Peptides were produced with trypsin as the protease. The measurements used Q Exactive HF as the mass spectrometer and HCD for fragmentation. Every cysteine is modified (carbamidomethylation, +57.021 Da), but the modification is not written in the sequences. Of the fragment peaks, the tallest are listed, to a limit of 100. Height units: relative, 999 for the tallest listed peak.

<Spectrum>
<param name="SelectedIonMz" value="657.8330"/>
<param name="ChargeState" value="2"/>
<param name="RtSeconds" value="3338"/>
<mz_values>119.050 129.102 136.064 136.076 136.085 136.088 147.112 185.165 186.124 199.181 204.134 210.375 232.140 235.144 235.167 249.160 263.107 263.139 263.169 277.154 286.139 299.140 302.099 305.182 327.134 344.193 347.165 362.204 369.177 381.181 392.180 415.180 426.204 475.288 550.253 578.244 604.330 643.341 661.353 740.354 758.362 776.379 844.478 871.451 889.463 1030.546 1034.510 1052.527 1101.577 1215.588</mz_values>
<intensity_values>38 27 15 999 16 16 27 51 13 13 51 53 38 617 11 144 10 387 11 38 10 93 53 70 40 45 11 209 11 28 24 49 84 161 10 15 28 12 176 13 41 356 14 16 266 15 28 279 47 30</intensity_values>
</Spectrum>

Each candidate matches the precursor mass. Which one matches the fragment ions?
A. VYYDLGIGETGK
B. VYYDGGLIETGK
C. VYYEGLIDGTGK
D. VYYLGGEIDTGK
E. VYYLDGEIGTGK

E, VYYLDGEIGTGK. Ion matches (b and y): 10 for A, 8 for B, 9 for C, 9 for D and 13 for E.

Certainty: near certain
Identified fragments: 129.102 y1-H2O, 136.076 imm Y, 147.112 y1, 186.124 y2-H2O, 204.134 y2, 235.144 a2, 249.160 int(YL-CO), 263.139 b2, 277.154 int(YL), 286.139 int(LDG), 299.140 int(YY-CO), 302.099 int(DGE), 305.182 y3, 327.134 int(YY), 344.193 y4-H2O, 362.204 y4, 392.180 int(YLD), 415.180 int(LDGE), 426.204 b3, 475.288 y5, 604.330 y6, 643.341 y7-H2O, 661.353 y7, 758.362 y8-H2O, 776.379 y8, 871.451 y9-H2O, 889.463 y9, 1034.510 y10-H2O, 1052.527 y10, 1215.588 y11